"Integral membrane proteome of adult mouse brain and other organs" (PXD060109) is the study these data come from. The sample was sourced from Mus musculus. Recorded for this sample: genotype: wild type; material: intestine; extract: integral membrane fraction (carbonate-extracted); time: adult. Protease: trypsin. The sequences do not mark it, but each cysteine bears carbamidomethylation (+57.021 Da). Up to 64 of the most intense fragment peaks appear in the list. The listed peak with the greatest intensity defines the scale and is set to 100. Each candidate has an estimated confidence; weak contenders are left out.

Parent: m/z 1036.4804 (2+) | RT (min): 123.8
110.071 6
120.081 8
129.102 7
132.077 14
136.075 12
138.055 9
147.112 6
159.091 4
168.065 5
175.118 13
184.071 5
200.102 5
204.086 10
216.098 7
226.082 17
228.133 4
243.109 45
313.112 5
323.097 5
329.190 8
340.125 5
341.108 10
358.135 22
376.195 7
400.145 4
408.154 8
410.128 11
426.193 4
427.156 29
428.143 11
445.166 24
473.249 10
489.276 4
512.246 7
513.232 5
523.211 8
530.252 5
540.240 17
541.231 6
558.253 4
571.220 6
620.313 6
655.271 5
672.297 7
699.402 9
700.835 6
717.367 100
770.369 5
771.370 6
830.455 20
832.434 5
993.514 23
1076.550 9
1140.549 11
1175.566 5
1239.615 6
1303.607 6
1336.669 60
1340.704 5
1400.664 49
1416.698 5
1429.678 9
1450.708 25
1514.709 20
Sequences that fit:
1. NQDSINPYM(+15.99)YLPFGSGPR | confident, 99%
Mods: oxidation on M9
Molecular formula: C92H134N24O29S
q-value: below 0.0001
Protein: Cytochrome P450 3A13 (Cyp3a13, Q64464)
Location: 423-440
Species: Mus musculus
Residues the ladder does not order: N1-Q2, G14-S15, G16-P17
Labelled peaks: 175.118 (y1), 329.190 (y3), 473.249 (y5), 620.313 (y6), 717.367 (y7), 830.455 (y8), 993.514 (y9), 1140.549 (y10), 1303.607 (y11), 1400.664 (y12), 700.835 (y12²⁺), 1514.709 (y13), 243.109 (b2), 358.135 (b3), 445.166 (b4), 558.253 (b5), 672.297 (b6), 1076.550 (y10-CH4SO), 1239.615 (y11-CH4SO), 1336.669 (y12-CH4SO), 1450.708 (y13-CH4SO), 226.082 (b2-NH3), 340.125 (b3-H2O), 341.108 (b3-NH3), 427.156 (b4-H2O), 428.143 (b4-NH3), 540.240 (b5-H2O), 541.231 (b5-NH3), 655.271 (b6-NH3), 530.252 (a5), 228.133 (internal IN), 571.220 (internal PYM(+15.99)Y), 120.081 (imm. F), 136.075 (imm. Y)